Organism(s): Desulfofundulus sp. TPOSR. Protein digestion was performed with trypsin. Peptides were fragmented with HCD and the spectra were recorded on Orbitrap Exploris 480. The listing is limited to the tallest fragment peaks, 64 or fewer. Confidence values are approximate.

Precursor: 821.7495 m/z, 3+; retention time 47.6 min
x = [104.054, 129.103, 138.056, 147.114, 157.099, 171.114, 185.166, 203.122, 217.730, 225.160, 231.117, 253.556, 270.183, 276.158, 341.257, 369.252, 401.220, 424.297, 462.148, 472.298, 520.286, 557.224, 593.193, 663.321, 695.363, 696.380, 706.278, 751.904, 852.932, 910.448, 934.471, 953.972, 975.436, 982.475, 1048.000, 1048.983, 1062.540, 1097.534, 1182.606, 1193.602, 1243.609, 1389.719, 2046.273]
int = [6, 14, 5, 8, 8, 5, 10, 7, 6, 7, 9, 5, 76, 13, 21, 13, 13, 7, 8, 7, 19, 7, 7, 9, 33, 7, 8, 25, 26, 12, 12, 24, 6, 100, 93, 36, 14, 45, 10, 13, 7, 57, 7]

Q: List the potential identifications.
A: VGIVMGSDSDLPVMKEAVDMLEK (prob. 99%)

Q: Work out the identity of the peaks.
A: 147.114 [y1] | 276.158 [y2] | 520.286 [y4] | 934.471 [y8] | 1062.540 [y9] | 1193.602 [y10] | 1389.719 [y12] | 695.363 [y12²⁺] | 751.904 [y13²⁺] | 852.932 [y15²⁺] | 910.448 [y16²⁺] | 953.972 [y17²⁺] | 982.475 [y18²⁺] | 1048.000 [y19²⁺] | 1097.534 [y20²⁺] | 157.099 [b2] | 270.183 [b3] | 369.252 [b4] | 129.103 [a2] | 341.257 [a4] | 171.114 [int GI] | 203.122 [int VM-CO] | 231.117 [int VM] | 104.054 [immonium M]

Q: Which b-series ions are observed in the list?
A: b2, b3 and b4.

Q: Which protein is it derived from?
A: N5-carboxyaminoimidazole ribonucleotide mutase (purE, A0A1M6IVV6, Desulfofundulus thermosubterraneus), residues 6 to 28.

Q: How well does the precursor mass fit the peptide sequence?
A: The calculated m/z comes out at 821.7442, for an error of +6.5 ppm.